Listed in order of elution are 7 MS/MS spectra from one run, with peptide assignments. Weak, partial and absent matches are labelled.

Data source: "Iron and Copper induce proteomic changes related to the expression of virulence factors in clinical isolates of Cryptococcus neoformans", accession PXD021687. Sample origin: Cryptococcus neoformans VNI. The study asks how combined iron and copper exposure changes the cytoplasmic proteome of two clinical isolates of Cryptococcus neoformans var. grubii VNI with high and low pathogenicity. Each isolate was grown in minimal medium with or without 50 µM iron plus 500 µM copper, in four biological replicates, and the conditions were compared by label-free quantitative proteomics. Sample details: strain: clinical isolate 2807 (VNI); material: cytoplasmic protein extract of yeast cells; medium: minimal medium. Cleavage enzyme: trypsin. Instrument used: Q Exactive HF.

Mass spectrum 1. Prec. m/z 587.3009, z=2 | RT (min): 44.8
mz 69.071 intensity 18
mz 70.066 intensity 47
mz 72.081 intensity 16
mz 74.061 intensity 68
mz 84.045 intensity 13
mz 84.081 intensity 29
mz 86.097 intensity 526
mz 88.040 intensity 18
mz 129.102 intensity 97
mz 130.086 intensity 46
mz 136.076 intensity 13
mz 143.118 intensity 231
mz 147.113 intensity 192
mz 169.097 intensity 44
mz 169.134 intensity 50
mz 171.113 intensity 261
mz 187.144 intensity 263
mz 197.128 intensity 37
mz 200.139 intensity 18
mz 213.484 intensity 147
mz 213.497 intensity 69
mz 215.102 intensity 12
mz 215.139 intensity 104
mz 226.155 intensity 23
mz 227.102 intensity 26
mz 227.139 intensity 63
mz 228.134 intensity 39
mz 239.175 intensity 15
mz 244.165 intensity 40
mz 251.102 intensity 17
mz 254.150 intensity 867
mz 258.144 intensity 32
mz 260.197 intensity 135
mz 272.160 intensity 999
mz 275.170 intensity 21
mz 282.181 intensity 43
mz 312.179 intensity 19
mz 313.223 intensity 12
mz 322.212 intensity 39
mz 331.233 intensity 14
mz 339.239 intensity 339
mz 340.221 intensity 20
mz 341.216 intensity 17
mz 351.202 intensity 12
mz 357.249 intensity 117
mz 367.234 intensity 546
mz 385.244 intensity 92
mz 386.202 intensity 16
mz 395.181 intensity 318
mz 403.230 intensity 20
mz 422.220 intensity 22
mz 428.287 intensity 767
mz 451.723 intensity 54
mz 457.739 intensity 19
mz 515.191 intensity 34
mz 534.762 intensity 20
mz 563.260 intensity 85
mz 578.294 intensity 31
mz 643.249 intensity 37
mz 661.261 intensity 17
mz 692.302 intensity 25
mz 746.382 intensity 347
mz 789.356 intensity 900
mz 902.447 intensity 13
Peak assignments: 272.16 [b3] | 789.36 [y6] | 254.15 [b3-H2O] | 367.23 [b4-H2O] | 86.10 [imm(L/I)] | 395.18 [y6 2+] | 187.14 [LT-CO internal] | 171.11 [b2] | 143.12 [a2] | 147.11 [y1] | 357.25 [a4] | 215.14 [LT internal] | 129.10 [y1-H2O] | 385.24 [b4] | 563.26 [y4] | 74.06 [imm(T)] | 451.72 [y7 2+] | 70.07 [imm(P)] | 130.09 [y1-NH3] | 244.17 [a3] | 643.25 [PEC[+57.0215]QQ internal] | 197.13 [LT-H2O internal] | 515.19 [PEC[+57.0215]Q internal] | 258.14 [y2-NH3] | 578.29 [parent-H2O 2+] | 84.08 [imm(K-NH3)] | 227.10 [PE internal] | 692.30 [y5] | 275.17 [y2] | 403.23 [y3] | 386.20 [y3-NH3] | 84.05 [imm(E-H2O)] | 902.45 [y7]
Top candidate: GLTIPEC[+57.0215]QQK, 0.99
Monoisotopic mass: 1172.5860 Da
Measured neutral mass: 1172.587 Da

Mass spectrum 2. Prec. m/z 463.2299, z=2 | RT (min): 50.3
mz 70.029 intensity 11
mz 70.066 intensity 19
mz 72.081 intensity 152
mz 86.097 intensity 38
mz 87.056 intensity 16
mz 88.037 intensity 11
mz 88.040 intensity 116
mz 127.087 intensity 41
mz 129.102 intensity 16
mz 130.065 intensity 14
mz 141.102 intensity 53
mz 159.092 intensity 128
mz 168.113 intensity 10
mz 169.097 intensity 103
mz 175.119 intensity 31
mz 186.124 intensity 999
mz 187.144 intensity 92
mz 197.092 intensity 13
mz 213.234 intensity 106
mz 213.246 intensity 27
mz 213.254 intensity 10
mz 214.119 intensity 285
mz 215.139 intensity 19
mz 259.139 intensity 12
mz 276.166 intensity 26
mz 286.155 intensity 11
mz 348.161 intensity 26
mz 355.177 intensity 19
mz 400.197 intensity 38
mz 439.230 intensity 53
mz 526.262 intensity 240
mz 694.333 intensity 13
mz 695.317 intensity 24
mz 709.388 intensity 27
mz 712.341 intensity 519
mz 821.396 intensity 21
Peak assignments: 186.12 [a2] | 712.34 [y5] | 214.12 [b2] | 526.26 [y4] | 72.08 [imm(V)] | 159.09 [imm(W)] | 439.23 [y3] | 400.20 [b3] | 175.12 [y1] | 348.16 [y5-NH3 2+] | 276.17 [y2] | 695.32 [y5-NH3] | 87.06 [a1] | 197.09 [b2-NH3] | 694.33 [y5-H2O] | 259.14 [y2-NH3] | 286.16 [VW internal]
Top candidate: NVWSYTR, 0.99
Monoisotopic mass: 924.4454 Da
Measured neutral mass: 924.445 Da

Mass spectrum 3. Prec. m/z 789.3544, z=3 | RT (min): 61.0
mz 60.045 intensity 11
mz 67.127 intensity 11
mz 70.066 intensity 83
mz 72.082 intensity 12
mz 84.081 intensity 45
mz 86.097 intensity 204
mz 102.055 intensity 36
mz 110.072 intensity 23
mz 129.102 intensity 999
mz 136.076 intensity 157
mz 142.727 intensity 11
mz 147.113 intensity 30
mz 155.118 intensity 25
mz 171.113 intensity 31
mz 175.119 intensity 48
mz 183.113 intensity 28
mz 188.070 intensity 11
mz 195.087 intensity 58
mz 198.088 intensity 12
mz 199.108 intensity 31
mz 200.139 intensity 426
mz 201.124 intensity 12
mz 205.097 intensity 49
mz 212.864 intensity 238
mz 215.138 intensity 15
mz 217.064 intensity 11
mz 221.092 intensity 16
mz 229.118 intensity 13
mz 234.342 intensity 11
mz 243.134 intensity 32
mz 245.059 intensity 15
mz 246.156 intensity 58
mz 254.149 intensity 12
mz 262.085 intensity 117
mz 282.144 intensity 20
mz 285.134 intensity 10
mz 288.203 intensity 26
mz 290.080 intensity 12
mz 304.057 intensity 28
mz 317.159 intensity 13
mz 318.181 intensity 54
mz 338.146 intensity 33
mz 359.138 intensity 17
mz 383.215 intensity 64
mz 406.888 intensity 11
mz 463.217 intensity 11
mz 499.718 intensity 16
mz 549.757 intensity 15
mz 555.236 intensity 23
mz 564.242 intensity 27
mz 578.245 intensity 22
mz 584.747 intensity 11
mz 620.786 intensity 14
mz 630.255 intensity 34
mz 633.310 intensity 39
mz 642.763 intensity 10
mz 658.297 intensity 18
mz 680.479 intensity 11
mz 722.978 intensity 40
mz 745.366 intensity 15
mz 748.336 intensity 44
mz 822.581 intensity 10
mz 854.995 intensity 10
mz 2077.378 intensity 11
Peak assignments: 200.14 [b2] | 86.10 [imm(L/I)] | 136.08 [imm(Y)] | 70.07 [imm(P)] | 383.22 [y3] | 246.16 [y2] | 175.12 [y1] | 84.08 [imm(K-NH3)] | 748.34 [y6] | 722.98 [y18 3+] | 633.31 [y5] | 102.06 [imm(E)] | 183.11 [b2-NH3] | 564.24 [y9 2+] | 110.07 [imm(H)] | 578.25 [PTTYD internal] | 499.72 [y8 2+] | 620.79 [y10 2+] | 317.16 [y5 2+] | 463.22 [PTTY internal] | 60.05 [imm(S)]
Top candidate: AKPTTYDEGYLESYDSYHAR, 0.90
Monoisotopic mass: 2365.0499 Da
Measured neutral mass: 2365.041 Da

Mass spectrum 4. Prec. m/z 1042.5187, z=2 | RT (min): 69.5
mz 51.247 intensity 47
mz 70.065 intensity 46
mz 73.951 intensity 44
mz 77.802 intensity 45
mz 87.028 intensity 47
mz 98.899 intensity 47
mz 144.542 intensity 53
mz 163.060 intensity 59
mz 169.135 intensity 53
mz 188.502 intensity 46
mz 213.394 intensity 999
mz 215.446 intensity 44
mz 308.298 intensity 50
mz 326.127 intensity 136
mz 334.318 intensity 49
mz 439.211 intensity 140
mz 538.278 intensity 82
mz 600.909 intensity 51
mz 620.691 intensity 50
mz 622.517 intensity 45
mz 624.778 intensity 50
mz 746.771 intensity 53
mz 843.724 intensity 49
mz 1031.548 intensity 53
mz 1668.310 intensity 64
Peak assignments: 439.21 [b4] | 326.13 [b3] | 538.28 [b5]
Top candidate: GMHLVTNEVIQQC[+57.0215]QEGLK, 0.60; alternatively none of these, 0.40
Measured neutral mass: 2083.023 Da

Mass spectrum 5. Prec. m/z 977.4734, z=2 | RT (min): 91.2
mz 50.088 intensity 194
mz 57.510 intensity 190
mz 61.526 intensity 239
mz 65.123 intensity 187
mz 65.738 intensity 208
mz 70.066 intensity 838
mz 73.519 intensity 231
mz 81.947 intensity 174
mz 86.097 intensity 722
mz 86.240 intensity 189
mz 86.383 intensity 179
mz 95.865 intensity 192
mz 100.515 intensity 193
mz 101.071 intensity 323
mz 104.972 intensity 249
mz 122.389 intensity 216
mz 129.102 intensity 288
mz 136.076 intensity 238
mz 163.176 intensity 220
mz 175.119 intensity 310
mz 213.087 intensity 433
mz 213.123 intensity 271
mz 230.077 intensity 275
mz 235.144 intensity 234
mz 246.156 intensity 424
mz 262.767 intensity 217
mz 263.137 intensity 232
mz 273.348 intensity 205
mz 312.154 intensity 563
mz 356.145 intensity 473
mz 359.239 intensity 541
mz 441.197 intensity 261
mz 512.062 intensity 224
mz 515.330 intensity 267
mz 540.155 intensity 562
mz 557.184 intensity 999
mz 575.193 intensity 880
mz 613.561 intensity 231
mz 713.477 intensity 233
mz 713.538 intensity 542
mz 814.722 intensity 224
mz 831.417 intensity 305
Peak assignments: 557.18 [b5-H2O] | 575.19 [b5] | 70.07 [imm(P)] | 86.10 [imm(L/I)] | 312.15 [PDV internal] | 359.24 [y3] | 213.09 [b2-H2O] | 246.16 [y2] | 175.12 [y1] | 515.33 [y5]
Top candidate: ETDNDPDVPVIEDGVIAR, 0.90
Monoisotopic mass: 1952.9327 Da
Measured neutral mass: 1952.932 Da

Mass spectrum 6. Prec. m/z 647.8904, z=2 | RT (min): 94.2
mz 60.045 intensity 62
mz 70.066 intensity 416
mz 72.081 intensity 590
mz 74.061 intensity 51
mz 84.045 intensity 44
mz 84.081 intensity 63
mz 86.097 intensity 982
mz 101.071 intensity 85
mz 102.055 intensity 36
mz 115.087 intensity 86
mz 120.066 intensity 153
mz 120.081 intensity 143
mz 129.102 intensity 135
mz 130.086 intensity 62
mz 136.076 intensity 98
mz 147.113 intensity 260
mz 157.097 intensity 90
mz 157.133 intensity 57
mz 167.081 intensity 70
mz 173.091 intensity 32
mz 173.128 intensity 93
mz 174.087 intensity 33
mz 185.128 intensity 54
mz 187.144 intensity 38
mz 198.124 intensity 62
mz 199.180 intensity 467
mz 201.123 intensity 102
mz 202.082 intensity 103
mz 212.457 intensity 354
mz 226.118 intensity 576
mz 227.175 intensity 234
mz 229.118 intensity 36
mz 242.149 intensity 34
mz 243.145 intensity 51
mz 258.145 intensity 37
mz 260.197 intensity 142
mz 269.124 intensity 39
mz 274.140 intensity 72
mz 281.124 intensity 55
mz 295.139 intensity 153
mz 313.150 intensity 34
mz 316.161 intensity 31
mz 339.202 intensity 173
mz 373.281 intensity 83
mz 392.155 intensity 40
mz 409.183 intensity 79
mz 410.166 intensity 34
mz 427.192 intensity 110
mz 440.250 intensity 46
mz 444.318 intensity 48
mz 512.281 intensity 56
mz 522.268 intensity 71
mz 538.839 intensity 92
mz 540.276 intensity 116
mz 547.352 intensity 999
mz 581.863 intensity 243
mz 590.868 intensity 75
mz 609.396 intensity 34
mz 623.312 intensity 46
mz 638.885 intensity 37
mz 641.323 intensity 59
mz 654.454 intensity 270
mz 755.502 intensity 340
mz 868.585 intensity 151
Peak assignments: 547.35 [y10 2+] | 86.10 [imm(L/I)] | 226.12 [PQ internal] | 199.18 [LI-CO internal] | 70.07 [imm(P)] | 755.50 [y7] | 654.45 [y6] | 147.11 [y1] | 581.86 [y11-H2O 2+] | 227.18 [LI internal] | 339.20 [PQI internal] | 295.14 [SPQ-H2O internal] | 868.59 [y8] | 260.20 [y2] | 129.10 [y1-H2O] | 540.28 [b6] | 427.19 [b5] | 202.08 [b3] | 538.84 [y10-NH3 2+] | 101.07 [imm(Q)] | 373.28 [y3] | 409.18 [b5-H2O] | 590.87 [y11 2+] | 522.27 [b6-H2O] | 84.08 [imm(K-NH3)] | 60.05 [imm(S)] | 130.09 [y1-NH3] | 198.12 [PQ-CO internal] | 641.32 [b7] | 157.13 [LA-CO internal] | 512.28 [a6] | 281.12 [b4-H2O] | 185.13 [LA internal] | 74.06 [imm(T)] | 444.32 [y4] | 623.31 [b7-H2O] | 440.25 [PQIT internal] | 84.05 [imm(Q-NH3)] | 638.89 [parent-H2O 2+] | 313.15 [SPQ internal] | 242.15 [QI internal] | 410.17 [b5-NH3] | 174.09 [a3]
Top candidate: GGSPQITPLALIK, 0.99
Monoisotopic mass: 1293.7656 Da
Measured neutral mass: 1293.766 Da

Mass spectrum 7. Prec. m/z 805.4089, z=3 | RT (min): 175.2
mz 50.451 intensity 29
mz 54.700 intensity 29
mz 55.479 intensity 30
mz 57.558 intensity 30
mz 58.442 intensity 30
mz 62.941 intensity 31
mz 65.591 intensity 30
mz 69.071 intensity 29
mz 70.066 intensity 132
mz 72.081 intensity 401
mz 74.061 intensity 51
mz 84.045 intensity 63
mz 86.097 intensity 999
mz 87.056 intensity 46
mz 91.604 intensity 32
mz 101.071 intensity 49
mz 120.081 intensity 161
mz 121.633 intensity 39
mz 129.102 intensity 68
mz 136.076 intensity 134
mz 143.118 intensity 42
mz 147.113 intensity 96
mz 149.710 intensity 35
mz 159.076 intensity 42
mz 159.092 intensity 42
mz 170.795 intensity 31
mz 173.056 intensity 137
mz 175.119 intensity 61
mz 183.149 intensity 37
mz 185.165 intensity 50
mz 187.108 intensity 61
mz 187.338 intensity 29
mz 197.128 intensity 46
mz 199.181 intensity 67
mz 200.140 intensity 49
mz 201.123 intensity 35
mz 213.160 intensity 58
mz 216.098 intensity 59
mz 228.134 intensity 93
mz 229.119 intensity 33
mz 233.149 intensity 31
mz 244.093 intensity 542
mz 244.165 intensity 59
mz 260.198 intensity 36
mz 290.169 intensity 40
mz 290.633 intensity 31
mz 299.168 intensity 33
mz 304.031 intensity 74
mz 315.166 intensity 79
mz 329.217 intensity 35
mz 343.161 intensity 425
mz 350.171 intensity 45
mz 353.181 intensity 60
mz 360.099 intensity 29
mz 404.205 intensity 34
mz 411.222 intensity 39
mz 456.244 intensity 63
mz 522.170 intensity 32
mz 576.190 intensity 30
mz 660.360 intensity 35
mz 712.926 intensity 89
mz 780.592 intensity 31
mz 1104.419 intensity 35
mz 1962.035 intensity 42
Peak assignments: 86.10 [imm(L/I)] | 244.09 [b3] | 343.16 [b4] | 72.08 [imm(V)] | 120.08 [imm(F)] | 173.06 [b2] | 70.07 [imm(P)] | 147.11 [y1] | 228.13 [GAV internal] | 315.17 [a4] | 129.10 [y1-H2O] | 84.05 [imm(E-H2O)] | 456.24 [b5] | 187.11 [SV internal] | 216.10 [a3] | 244.17 [y2] | 213.16 [VI internal] | 74.06 [y1 2+] | 185.17 [VI-CO internal]
Top candidate: DGAVITTSESVLFELLGDADHPK, 0.90
Monoisotopic mass: 2413.2013 Da
Measured neutral mass: 2413.205 Da